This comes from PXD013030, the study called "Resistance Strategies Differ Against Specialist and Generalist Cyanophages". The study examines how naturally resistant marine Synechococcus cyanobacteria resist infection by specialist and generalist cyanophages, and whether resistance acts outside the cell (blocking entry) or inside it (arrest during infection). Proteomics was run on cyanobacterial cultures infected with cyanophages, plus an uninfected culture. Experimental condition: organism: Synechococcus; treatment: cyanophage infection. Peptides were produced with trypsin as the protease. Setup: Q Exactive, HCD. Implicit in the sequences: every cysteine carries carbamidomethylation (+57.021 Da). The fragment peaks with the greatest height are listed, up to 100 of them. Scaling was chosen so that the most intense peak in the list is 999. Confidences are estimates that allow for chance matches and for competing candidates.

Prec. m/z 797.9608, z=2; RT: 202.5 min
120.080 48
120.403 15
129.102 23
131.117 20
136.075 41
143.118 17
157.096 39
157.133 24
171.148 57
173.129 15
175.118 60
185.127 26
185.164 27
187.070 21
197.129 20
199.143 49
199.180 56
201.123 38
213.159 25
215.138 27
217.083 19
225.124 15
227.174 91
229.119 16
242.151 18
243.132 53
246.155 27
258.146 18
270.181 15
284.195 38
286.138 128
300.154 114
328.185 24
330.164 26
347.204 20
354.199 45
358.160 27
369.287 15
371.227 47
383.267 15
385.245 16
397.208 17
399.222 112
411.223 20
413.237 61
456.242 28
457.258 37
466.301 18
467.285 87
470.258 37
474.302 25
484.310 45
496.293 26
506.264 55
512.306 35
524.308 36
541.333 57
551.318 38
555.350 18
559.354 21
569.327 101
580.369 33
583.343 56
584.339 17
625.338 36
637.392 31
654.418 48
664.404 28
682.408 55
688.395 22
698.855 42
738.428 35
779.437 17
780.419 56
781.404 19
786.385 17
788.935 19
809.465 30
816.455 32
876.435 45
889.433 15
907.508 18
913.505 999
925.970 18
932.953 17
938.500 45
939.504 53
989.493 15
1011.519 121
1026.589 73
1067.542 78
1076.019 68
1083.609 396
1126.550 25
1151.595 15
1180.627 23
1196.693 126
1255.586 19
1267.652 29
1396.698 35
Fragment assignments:
ion	m/z
y1	175.118
y2	246.155
y5	559.354
y6	688.395
y8	816.455
y9	913.505
y9^2+	457.258
y10	1026.589
y11	1083.609
y12	1196.693
b2	157.096
b3	286.138
b4	399.222
b5	512.306
b6	569.327
b7	682.408
b6-H2O	551.318
b7-H2O	664.404
a2	129.102
a3	258.146
a4	371.227
a5	484.310
a6	541.333
a7	654.418
internal-IS-CO	173.129
internal-GE	187.070
internal-LL-CO	199.180
internal-IS	201.123
internal-EL-CO	215.138
internal-EL-H2O	225.124
internal-LL	227.174
internal-EL	243.132
internal-LLG	284.195
internal-GEL	300.154
internal-LISA	385.245
internal-GELL	413.237
Top candidate: VGELLGLPGAELISAR
Conf.: 99%
Could also be: n/a
Modified residues: none
Molecular formula: C71H123N19O22
Calculated mass: 1593.9090 Da
Error: -1.2 ppm
Explained intensity: 61%
Bonds covered: 11 of 15
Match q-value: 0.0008
Observed mass: 1593.907 Da
Residues whose order the peaks leave open: V1-G2, G9-A10, L12-S14